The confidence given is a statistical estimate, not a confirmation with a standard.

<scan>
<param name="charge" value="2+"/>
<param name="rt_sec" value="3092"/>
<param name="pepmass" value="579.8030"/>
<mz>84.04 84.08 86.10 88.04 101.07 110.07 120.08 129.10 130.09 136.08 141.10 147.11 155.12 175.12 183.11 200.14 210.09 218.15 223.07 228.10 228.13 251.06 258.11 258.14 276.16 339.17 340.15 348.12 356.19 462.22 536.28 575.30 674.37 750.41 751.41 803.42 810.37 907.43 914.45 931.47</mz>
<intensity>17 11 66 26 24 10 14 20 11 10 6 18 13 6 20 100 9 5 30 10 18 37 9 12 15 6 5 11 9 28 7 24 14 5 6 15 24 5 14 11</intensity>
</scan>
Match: NLQEVLGEEK
Confidence in the match: 0.99
Other contenders: none
Theoretical neutral mass: 1157.5928 Da; Precursor mass error: -1.2 ppm; Explained intensity: 63%; Protein's organism: Homo sapiens; Measured neutral mass: 1157.591 Da; Order not shown by the fragments: N1-L2, G7-E8
What each peak is:
- imm. E-H2O, 84.04
- imm. K-NH3, 84.08
- imm. L/I, 86.10
- imm. Q, 101.07
- y1-H2O, 129.10
- y1-NH3, 130.09
- y1, 147.11
- a2, 200.14
- b2, 228.13
- int QE, 258.11
- y2-H2O, 258.14
- y2, 276.16
- b3-NH3, 339.17
- b3, 356.19
- y4, 462.22
- y5, 575.30
- y6, 674.37
- y7, 803.42
- y8-NH3, 914.45
- y8, 931.47

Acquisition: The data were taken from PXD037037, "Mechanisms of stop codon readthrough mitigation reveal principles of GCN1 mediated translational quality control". Species listed for the study: Caenorhabditis elegans and Homo sapiens. The protease here was trypsin. Note that the data were acquired on Q Exactive HF with HCD fragmentation.